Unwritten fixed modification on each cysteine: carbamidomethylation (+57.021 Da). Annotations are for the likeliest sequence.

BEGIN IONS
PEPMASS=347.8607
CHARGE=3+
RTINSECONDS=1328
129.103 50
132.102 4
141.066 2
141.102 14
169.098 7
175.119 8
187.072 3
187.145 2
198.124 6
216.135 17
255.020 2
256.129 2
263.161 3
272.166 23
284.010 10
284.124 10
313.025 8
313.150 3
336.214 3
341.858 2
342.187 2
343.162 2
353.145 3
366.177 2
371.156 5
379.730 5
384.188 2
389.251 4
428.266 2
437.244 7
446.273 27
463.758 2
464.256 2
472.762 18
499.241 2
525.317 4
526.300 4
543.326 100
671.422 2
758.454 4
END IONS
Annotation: 543.326 y5 | 446.273 y4 | 272.166 y5(2+) | 472.762 y9(2+) | 216.135 int SK | 141.102 a2 | 284.124 b3 | 175.119 y1 | 169.098 b2 | 437.244 y8(2+) | 198.124 int SK-18 | 371.156 b4 | 379.730 y7(2+) | 526.300 y5-17 | 389.251 y3 | 525.317 y5-18 | 758.454 y7 | 263.161 y5-18(2+) | 336.214 y6(2+) | 187.072 int AD | 353.145 b4-18 | 428.266 y4-18 | 671.422 y6 | 341.858 p-18(3+) | 256.129 a3 | 343.162 a4 | 463.758 y9-18(2+) | 342.187 p-17(3+)
Proposed sequence: PADSKPGTIR
Chance of being right: 99%
PTMs: none | Calculated monoisotopic mass: 1040.5615 Da | Precursor mass error: -1.1 ppm | Intensity explained: 76% | Cleavages seen: 8 of 9 | Observed mass: 1040.560 Da | Order not shown by the fragments: T8-I9

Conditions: Species sampled: Homo sapiens. Fragmentation was done with HCD.